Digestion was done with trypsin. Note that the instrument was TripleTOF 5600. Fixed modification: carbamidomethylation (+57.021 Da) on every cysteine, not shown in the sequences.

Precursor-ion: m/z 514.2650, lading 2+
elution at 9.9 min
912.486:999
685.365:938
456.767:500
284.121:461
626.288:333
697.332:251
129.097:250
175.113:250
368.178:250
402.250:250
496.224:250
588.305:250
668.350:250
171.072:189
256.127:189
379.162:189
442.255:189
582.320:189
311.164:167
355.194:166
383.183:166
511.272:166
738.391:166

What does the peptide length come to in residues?
9 residues.

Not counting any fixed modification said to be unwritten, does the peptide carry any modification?
No, there is none to report.

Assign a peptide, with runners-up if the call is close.
1. DARPGEVQR: confident, 99%

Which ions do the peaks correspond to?
y1 175.113
int(PGE) 284.121
y3 402.250
y8++ 456.767
y5 588.305
b6 626.288
y6-NH3 668.350
y6 685.365
y8 912.486

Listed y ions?
y1, y3, y5, y6 and y8.

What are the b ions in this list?
b6.